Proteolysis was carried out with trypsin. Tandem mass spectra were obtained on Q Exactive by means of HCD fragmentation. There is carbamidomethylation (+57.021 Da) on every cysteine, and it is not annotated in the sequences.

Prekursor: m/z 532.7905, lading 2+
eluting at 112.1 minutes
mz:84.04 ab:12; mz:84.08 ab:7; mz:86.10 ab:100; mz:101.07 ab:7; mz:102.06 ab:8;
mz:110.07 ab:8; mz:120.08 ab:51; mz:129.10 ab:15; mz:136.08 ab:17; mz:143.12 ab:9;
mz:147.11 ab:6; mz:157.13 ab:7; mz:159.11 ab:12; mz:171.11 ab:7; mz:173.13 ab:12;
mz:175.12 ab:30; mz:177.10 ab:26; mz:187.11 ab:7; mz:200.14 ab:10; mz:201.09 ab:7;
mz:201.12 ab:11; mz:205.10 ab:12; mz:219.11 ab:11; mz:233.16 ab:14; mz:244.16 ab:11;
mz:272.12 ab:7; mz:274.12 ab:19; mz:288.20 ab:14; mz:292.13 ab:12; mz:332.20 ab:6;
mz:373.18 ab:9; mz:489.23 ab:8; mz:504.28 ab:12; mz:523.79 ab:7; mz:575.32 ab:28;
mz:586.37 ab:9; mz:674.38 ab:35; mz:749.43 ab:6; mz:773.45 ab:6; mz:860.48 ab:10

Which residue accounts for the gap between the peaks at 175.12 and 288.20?
The distance between the peaks is 113.08, which fits the residue mass of leucine or isoleucine (L/I), 113.08.

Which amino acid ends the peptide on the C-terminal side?
Arginine [R].

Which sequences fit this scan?
1. GFSVVASEIR, very high

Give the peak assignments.
y1 at 175.12, y2 at 288.20, y4 at 504.28, y5 at 575.32, y6 at 674.38, y7 at 773.45, y8 at 860.48, b2 at 205.10, b3 at 292.13, b3-H2O at 274.12, b4-H2O at 373.18, a2 at 177.10, prec-H2O(2+) at 523.79, int(VA-CO) at 143.12, int(SV-CO) at 159.11, int(VA) at 171.11, int(SV) at 187.11, immonium E-H2O at 84.04, immonium L/I at 86.10, immonium E at 102.06, immonium F at 120.08

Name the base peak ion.
Assignment for m/z 86.10: immonium L/I, i.e. the immonium ion of leucine or isoleucine.